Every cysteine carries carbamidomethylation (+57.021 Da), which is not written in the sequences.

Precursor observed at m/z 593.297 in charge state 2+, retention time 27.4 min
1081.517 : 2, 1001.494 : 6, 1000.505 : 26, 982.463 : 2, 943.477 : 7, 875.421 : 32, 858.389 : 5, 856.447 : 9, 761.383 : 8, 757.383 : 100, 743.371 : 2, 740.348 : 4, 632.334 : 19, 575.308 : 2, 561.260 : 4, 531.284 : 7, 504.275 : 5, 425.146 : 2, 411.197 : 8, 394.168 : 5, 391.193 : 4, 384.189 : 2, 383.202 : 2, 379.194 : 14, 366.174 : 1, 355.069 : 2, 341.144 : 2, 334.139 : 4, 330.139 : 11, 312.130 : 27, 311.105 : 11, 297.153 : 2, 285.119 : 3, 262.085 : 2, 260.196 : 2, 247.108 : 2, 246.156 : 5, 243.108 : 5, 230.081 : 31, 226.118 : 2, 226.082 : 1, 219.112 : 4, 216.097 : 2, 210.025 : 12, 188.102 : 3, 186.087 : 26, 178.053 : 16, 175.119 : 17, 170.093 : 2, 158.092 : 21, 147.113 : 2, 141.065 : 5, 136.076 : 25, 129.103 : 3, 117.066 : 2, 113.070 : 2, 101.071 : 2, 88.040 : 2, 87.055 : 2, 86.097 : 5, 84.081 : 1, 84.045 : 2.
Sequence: NAGSVPEGVEAR (confidence 99%)
Modifications: none
Calculated monoisotopic mass: 1184.5786 Da
Share of listed intensity explained: 54%
Backbone bonds with an ion: 7 of 11
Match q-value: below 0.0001
Taxon: Amycolatopsis mediterranei
Stretches of unproven order: N1-A2, P6-E7, G8-E10
Identified fragments: 84.045 is Imm-E-H2O, 87.055 is a1, 158.092 is a2, 175.119 is y1, 186.087 is b2, 216.097 is int(AGS), 226.082 is b3-NH3, 243.108 is b3, 246.156 is y2, 312.130 is b4-H2O, 330.139 is b4, 379.194 is y7 2+, 411.197 is b5-H2O, 531.284 is y5, 740.348 is y7-NH3, 757.383 is y7, 856.447 is y8, 943.477 is y9, 1000.505 is y10

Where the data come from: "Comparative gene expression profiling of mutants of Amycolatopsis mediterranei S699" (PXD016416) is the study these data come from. Sample source (organism): Amycolatopsis mediterranei S699. Peptides were produced with trypsin as the protease. Spectra were acquired on Q Exactive.